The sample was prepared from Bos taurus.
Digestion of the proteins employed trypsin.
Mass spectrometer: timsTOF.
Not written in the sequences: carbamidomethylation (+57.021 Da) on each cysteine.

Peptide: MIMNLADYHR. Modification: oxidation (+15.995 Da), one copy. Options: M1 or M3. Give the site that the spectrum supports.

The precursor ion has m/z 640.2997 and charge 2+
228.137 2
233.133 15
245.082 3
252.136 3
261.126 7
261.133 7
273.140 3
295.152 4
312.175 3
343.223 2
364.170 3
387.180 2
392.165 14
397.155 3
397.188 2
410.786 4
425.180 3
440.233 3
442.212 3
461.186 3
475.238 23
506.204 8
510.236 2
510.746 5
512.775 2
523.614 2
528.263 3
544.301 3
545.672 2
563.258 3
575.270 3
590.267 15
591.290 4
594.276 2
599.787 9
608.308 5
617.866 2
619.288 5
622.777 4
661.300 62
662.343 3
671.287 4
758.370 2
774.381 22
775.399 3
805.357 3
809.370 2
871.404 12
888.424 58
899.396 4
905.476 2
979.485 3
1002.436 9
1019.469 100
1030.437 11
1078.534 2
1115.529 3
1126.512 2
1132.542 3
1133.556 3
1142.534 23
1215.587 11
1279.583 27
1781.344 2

So it is M1: M(ox)IMNLADYHR. Modification at M1 explains b2 at 261.126, y8 at 1019.469 and y9 at 1132.542; modification at M3 does not.

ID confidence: 0.99
Peak identities: 233.133 is a2, 261.126 is b2, 295.152 is y2-NH3, 312.175 is y2, 364.170 is a3, 392.165 is b3, 475.238 is y3, 506.204 is b4, 510.236 is y8++, 590.267 is y4, 591.290 is a5, 619.288 is b5, 661.300 is y5, 774.381 is y6, 805.357 is b7, 871.404 is y7-NH3, 888.424 is y7, 1002.436 is y8-NH3, 1019.469 is y8, 1115.529 is y9-NH3, 1132.542 is y9, 1279.583 is precursor